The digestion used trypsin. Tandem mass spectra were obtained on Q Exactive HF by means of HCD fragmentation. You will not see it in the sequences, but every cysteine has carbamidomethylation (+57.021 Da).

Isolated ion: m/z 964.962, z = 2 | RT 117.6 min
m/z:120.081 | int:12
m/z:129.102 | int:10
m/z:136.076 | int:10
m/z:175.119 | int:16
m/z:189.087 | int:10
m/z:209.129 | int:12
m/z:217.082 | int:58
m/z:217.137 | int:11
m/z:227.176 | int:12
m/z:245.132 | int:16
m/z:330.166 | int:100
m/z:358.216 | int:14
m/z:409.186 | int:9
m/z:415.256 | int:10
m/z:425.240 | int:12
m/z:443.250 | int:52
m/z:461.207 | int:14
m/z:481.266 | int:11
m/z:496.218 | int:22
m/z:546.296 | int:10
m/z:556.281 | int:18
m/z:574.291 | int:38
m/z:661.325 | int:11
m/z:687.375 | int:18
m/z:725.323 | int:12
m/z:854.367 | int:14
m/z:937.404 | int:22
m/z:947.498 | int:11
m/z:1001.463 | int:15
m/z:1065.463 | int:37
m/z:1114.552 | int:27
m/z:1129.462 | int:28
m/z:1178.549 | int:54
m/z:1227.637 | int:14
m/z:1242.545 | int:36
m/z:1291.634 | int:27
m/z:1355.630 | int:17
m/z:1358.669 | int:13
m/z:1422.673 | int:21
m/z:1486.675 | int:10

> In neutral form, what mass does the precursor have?
Mass (neutral) 1927.909 Da, computed as (m/z − 1.00728) × 2.

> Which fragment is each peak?
175.12 = y1 | 409.19 = y3 | 496.22 = y4 | 725.32 = y6 | 854.37 = y7 | 1129.46 = y9 | 1242.55 = y10 | 1355.63 = y11 | 1486.68 = y12 | 217.08 = b2 | 330.17 = b3 | 443.25 = b4 | 574.29 = b5 | 687.38 = b6 | 661.33 = y6-64 | 937.40 = y8-64 | 1065.46 = y9-64 | 1178.55 = y10-64 | 1291.63 = y11-64 | 1422.67 = y12-64 | 425.24 = b4-18 | 556.28 = b5-18 | 189.09 = a2 | 415.26 = a4 | 546.30 = a5 | 217.14 = int LM-28 | 227.18 = int LL | 245.13 = int LM | 358.22 = int LLM

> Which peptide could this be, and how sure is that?
SELLMIIQM[Oxidation]ETQSSM[Oxidation]R
Chance of being right: 0.99

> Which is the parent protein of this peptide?
Importin-5 (IPO5, O00410), residues 91 to 106.

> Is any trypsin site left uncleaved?
No missed sites.

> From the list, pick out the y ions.
y1, y3, y4, y6, y7, y9, y10, y11 and y12.

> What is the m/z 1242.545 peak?
The peak at m/z 1242.545 belongs to y10, i.e. the last 10 residues (IQMETQSSMR), charge 1+.